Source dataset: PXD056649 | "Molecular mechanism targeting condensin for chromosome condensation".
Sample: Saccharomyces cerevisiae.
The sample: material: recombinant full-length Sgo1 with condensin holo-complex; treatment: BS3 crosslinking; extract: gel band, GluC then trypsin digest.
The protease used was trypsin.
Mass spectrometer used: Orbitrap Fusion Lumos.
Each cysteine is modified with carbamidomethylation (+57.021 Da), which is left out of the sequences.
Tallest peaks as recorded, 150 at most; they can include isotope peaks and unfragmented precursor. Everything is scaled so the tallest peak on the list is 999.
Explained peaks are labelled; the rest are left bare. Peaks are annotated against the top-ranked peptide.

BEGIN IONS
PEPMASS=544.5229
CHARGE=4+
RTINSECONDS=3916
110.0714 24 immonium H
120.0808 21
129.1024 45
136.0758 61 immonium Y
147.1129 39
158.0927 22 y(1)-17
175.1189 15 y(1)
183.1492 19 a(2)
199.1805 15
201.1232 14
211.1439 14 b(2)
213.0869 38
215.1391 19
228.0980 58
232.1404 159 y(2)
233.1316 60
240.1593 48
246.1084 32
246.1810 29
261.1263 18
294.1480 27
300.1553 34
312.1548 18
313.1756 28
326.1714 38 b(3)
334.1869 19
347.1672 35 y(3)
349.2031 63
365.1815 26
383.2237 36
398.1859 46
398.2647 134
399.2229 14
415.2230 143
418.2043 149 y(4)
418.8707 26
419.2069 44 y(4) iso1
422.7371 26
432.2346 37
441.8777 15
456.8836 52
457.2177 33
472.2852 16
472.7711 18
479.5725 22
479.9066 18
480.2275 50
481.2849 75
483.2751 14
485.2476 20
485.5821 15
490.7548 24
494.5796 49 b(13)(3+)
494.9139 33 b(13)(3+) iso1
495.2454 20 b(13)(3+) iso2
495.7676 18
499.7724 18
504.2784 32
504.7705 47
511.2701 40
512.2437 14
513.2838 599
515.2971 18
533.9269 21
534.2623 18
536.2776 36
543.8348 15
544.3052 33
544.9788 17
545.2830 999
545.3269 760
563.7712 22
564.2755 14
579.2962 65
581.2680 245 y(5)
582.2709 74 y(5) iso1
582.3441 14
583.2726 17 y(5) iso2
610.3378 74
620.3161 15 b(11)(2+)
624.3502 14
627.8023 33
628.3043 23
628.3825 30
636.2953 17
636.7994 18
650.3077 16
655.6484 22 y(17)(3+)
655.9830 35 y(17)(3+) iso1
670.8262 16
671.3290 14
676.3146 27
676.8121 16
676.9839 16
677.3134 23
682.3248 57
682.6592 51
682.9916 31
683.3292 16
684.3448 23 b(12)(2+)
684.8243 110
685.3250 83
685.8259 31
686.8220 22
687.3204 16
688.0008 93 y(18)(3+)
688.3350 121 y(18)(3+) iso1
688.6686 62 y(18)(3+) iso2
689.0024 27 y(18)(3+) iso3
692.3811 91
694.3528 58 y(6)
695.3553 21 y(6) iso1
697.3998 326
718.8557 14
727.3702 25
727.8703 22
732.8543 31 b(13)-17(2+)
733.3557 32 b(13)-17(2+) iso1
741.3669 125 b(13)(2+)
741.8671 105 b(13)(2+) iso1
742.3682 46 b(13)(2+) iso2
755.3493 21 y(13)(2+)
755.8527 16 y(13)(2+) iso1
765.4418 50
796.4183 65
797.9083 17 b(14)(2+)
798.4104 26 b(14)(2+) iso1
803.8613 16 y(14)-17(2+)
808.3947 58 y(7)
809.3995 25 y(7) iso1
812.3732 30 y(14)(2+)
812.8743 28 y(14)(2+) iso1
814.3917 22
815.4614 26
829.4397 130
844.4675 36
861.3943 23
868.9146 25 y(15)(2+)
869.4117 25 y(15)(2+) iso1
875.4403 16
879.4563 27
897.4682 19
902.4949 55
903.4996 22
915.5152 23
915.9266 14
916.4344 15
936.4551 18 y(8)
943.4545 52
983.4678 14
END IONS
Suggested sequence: LPDILNHGQHNQNLYADGR 99%
Modifications: none
Precursor error: +0.4 ppm
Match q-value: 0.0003
Source protein: Heme-responsive zinc finger transcription factor HAP1 (HAP1, P0CE41)
Protein's organism: Saccharomyces cerevisiae
Observed mass: 2174.062 Da